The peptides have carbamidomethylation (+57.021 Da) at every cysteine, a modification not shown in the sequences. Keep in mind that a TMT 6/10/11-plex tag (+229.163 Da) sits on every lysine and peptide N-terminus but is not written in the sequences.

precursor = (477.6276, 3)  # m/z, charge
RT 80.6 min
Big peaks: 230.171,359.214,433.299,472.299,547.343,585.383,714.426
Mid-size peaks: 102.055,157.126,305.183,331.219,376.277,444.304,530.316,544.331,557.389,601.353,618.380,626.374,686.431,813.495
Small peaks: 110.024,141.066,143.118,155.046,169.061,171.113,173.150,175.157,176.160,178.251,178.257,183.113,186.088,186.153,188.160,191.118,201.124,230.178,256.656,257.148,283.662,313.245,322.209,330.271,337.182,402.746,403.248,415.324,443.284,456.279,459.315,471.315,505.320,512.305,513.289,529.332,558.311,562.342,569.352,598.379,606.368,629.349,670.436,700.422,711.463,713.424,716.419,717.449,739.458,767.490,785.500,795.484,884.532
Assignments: 102.055 [E immonium]; 143.118 [int. VA-CO]; 171.113 [int. VA]; 186.088 [int. AN]; 230.171 [intact tag]; 331.219 [a1]; 359.214 [b1]; 376.277 [y1]; 433.299 [y2]; 444.304 [a2]; 472.299 [b2]; 529.332 [y3-H2O]; 530.316 [y3-NH3]; 547.343 [y3]; 557.389 [a3]; 585.383 [b3]; 601.353 [y4-NH3]; 618.380 [y4]; 686.431 [a4]; 700.422 [y5-NH3]; 714.426 [b4]; 717.449 [y5]; 785.500 [a5]; 795.484 [b5-H2O]; 813.495 [b5]; 884.532 [b6]
Best hit: EIIEVANGK - 0.99
Mods: only the fixed ones
Formula: C58[13C]8H113N13[15N]2O19
Monoisotopic mass: 1429.8546 Da
Explained intensity: 82%
Cleavages seen: 8 of 8
From protein: Altronate dehydratase (Dhaf_3275, B8G2E3)
Location: 356-364
Species: Desulfitobacterium hafniense
Measured neutral mass: 1429.861 Da

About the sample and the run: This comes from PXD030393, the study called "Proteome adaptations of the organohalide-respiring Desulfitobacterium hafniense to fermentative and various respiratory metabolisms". The material is from Desulfitobacterium hafniense DCB-2. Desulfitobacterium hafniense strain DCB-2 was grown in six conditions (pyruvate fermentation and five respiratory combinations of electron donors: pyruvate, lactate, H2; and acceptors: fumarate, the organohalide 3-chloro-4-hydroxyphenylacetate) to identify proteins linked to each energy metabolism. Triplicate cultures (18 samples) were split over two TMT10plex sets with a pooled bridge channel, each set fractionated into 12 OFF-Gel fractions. Digestion protease: trypsin. Recorded with HCD fragmentation (instrument: Orbitrap Fusion Lumos).